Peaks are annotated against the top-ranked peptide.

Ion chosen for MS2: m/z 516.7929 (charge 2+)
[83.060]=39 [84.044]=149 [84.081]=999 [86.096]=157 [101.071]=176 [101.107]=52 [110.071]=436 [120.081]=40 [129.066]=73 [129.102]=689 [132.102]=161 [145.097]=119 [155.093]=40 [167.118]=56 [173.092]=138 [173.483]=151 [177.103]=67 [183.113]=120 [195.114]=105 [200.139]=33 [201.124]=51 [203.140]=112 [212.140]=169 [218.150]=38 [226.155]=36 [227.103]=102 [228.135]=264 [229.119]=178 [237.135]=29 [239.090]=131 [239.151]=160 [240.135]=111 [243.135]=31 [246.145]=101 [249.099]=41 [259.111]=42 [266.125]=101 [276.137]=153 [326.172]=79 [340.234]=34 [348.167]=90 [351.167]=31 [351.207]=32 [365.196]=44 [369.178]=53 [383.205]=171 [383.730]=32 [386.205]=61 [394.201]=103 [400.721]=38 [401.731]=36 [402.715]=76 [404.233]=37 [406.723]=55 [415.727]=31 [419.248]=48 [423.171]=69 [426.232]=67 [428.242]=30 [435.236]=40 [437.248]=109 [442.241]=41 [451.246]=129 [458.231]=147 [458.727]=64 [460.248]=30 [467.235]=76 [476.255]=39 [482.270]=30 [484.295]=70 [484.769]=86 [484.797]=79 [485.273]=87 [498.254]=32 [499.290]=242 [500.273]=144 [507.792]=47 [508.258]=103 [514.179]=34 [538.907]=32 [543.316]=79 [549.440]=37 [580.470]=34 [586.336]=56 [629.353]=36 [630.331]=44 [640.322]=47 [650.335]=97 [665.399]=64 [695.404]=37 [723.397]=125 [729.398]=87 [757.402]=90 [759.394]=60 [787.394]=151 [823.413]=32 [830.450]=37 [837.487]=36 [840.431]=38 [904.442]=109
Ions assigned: [(84.044, "Imm-E-H2O"), (84.081, "Imm-K-NH3"), (86.096, "Imm-L/I"), (101.107, "a1"), (132.102, "y1"), (203.140, "y2"), (212.140, "b2-CH4SO"), (259.111, "b2-NH3"), (276.137, "b2"), (340.234, "b3-CH4SO"), (404.233, "b3"), (406.723, "b7-H2O++"), (415.727, "b7++"), (442.241, "b8-H2O++"), (451.246, "b8++"), (484.797, "prec-CH4SO++"), (507.792, "prec-H2O++"), (629.353, "y6"), (630.331, "b5"), (665.399, "b6-CH4SO"), (729.398, "b6"), (830.450, "b7"), (837.487, "b8-CH4SO")]
Match: KM[Oxidation]KPEVTAL
Reliability: fairly confident
Formula: C45H81N11O14S; Calculated monoisotopic mass: 1031.5685 Da; Share of listed intensity explained: 28%; Bonds covered: 6 of 8; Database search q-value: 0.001; Organism: Homo sapiens; Stretches of unproven order: K1-M2, P4-E5
Further peaks fit a co-eluting peptide: KM[Oxidation]FQVHQV (2+, m/z 516.77): y2 246.145, y3 383.205, y4 482.270, b5 650.335, y6 757.402, b6 787.394, y7 904.442

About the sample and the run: Organism: Homo sapiens. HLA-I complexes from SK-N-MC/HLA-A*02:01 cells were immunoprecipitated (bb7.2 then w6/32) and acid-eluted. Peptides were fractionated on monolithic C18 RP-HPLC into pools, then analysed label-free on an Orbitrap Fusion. Sample conditions: run type: fraction series; strain: SK-N-MC expressing HLA-A*02:01; material: cells; health: Ewing sarcoma; treatment: interferon gamma; dose: 100 IU/mL; time: 24 h; extract: HLA class I peptides (bb7.2 immunoprecipitation); fraction: 6. Digestion: none; peptides measured without protease treatment. Instrument and fragmentation method: Orbitrap Fusion, HCD.